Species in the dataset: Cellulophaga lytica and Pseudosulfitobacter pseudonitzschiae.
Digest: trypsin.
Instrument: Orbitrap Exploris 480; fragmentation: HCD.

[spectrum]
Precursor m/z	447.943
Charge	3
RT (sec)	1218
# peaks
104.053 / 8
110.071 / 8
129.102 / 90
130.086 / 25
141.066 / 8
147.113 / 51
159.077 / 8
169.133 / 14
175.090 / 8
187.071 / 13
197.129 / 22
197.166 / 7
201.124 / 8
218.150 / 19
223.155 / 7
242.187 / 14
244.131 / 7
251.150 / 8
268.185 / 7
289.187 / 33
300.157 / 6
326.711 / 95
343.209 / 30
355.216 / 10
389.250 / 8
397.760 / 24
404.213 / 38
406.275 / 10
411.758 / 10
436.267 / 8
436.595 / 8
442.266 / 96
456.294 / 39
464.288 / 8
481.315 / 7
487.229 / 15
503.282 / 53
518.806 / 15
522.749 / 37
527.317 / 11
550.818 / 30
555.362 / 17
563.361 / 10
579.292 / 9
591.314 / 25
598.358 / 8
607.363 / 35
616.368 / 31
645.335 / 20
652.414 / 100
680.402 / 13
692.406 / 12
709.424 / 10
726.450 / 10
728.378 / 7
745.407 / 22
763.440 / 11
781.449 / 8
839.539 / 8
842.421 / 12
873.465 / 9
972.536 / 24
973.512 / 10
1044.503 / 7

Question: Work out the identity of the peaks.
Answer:
442.266	prec-NH3+++
129.102	y1-H2O
503.282	y5
147.113	y1
404.213	y4
607.363	y11++
289.187	y3
616.368	y6
550.818	y10++
130.086	y1-NH3
972.536	y9
745.407	y7
218.150	y2
518.806	b9-NH3++
242.187	b2
187.071	internal-DA
527.317	b9++
411.758	b7-NH3++
709.424	b6-NH3
355.216	b6-NH3++
726.450	b6
873.465	y8
159.077	internal-DA-CO
598.358	b11++
839.539	b7
201.124	y2-NH3
728.378	y7-NH3

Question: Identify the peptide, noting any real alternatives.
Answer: KIKVQELVDAAK, 0.99
Likely also present: SGVPVIPAR/2 at m/z 448.27, with b3 244.131, y3 343.209, y4 456.294, y5 555.362, y6 652.414